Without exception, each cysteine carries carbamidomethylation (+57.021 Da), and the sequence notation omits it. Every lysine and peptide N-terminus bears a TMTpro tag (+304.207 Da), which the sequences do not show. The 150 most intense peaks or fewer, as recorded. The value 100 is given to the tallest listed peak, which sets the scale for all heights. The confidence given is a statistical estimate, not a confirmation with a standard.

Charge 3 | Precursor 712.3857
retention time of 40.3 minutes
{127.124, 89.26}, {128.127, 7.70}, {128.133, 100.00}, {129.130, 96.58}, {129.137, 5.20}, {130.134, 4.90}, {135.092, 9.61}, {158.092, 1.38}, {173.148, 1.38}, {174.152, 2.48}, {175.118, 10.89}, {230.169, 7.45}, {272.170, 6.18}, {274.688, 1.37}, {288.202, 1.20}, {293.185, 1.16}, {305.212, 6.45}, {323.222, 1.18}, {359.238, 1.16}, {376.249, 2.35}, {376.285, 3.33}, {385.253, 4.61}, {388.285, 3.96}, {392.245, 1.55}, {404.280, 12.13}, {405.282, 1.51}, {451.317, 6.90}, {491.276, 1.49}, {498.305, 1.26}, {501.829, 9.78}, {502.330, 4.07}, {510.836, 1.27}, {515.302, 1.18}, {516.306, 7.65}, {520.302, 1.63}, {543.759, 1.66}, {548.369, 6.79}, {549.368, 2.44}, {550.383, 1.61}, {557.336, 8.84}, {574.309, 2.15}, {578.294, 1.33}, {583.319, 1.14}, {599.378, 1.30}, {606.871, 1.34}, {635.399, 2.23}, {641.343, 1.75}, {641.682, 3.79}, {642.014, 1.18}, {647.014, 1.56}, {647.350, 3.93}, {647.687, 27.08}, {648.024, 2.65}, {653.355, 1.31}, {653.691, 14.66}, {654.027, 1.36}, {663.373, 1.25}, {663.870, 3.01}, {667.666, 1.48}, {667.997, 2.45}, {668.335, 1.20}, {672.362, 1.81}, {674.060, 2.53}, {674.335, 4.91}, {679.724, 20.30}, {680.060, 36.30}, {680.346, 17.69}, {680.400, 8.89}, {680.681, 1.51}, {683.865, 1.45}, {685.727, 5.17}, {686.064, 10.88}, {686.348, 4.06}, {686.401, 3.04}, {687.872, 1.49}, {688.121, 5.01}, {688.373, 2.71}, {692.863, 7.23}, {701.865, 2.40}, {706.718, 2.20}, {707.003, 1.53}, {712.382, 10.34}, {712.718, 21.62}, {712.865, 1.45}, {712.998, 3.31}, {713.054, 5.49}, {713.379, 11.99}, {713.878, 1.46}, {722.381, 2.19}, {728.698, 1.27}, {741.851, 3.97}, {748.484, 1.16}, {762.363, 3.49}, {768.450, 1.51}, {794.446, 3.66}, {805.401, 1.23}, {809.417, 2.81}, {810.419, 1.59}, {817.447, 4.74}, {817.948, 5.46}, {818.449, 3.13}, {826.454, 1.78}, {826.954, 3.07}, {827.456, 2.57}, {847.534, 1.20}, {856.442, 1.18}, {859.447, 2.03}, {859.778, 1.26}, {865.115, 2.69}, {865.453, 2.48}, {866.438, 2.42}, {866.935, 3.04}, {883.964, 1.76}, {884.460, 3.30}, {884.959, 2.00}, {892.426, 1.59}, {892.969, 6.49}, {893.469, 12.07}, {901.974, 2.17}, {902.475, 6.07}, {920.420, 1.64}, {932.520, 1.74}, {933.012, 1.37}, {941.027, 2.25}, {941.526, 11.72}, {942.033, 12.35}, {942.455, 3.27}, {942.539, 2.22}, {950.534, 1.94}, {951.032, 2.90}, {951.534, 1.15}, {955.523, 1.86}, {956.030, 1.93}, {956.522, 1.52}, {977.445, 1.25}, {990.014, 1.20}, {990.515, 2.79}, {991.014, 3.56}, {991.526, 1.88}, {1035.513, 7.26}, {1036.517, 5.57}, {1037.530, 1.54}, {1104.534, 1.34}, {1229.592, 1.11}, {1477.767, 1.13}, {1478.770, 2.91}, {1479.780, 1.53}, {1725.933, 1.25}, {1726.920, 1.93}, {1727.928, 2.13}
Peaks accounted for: 175.118 y1, 288.202 y2, 385.253 y3, 672.362 y6, 809.417 y7, 1035.513 y9, 866.438 y12++, 404.280 b1, 663.870 b6++, 158.092 y1-NH3, 1104.534 y10-H3PO4, 817.447 y12-H3PO4++, 501.829 b4-H3PO4++, 826.954 b10-H3PO4++, 866.935 b10-H2O++, 376.285 a1, 679.724 prec-H3PO4+++, 712.382 prec+++, 305.212 whole tag, 127.124 reporter ion, 128.127 reporter ion, 128.133 reporter ion, 129.130 reporter ion, 129.137 reporter ion, 130.134 reporter ion, 405.282 b1 13C, 502.330 b4-H3PO4++ 13C, 680.060 prec-H3PO4+++ 13C, 680.400 prec-H3PO4+++ 13C2, 712.718 prec+++ 13C, 713.054 prec+++ 13C2, 810.419 y7 13C, 817.948 y12-H3PO4++ 13C, 818.449 y12-H3PO4++ 13C2, 827.456 b10-H3PO4++ 13C, 1036.517 y9 13C
Top hit: VPKS[Phospho]PEHSAEPIR
Estimated probability: 99%
Alternatives: -
PTMs: phosphorylation on S4; Bond coverage: 7 of 12; Source protein: Kinase D-interacting substrate of 220 kDa (KIDINS220, Q9ULH0); Organism: Homo sapiens; Precursor neutral mass: 2134.135 Da; Order not fixed by the main ion series: P2-S4, P5-E6, S8-E10

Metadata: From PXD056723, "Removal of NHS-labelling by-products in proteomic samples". Organisms in this study: Homo sapiens and Bos taurus. Recorded for this sample: strain: Expi293; material: cell line tryptic peptides; treatment: pooled quench conditions; extract: phosphopeptide enriched (Zr IMAC); pooled channels: Tris, hydroxylamine, methylamine quench. Enzyme: trypsin. Spectra were acquired by HCD fragmentation; the instrument was Orbitrap Ascend.